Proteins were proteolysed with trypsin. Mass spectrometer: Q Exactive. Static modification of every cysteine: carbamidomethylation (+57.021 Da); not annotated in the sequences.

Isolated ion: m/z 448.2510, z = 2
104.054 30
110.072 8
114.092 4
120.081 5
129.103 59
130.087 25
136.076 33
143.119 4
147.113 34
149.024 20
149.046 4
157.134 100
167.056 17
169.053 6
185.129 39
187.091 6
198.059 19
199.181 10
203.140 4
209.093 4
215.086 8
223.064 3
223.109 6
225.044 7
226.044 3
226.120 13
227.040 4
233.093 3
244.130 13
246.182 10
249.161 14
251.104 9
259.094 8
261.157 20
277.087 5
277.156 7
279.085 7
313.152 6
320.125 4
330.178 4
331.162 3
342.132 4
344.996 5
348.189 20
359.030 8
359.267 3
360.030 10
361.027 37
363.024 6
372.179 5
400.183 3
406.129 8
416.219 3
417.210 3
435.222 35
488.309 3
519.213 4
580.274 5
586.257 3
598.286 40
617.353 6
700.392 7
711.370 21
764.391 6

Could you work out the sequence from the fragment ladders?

Precursor m/z = 448.2510, charge = 2+, neutral mass = 894.487 Da.

y ladder as read from the C-terminus, with water plus a proton (19.018) as the base:
y1 147.113: +128.095 = K
y2 261.157: +114.044 = N
y3 348.189: +87.032 = S
y4 435.222: +87.033 = S
y5 598.286: +163.064 = Y
y6 711.370: +113.084 = L/I
Last y ion to MH+: 184.12 = a gap that fits A + L/I (order open)

Reading, N- to C-terminus: [184.12]LYSSNK (unresolved stretches are given as masses). Read L as L or I.

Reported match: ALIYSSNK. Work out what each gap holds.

184.12 Da is AL, whose residues add up to 184.121.
Its calculated mass is 894.481 Da, and the precursor gives 894.487.

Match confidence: very high
Identified fragments: y1-H2O (129.103), y1-NH3 (130.087), imm(Y) (136.076), y1 (147.113), a2 (157.134), b2 (185.129), internal YS-CO (223.109), internal YS-H2O (233.093), y2-NH3 (244.130), internal IY-CO (249.161), internal YS (251.104), y2 (261.157), internal IY (277.156), y3-H2O (330.178), y3-NH3 (331.162), y3 (348.189), y4-H2O (417.210), y4 (435.222), y5-H2O (580.274), y5 (598.286), y6 (711.370)
Looks chimeric with: MM[Oxidation]EEIVK (2+), giving y2 (246.182), b2 (279.085), y3 (359.267), y4 (488.309), y5 (617.353), y6 (764.391)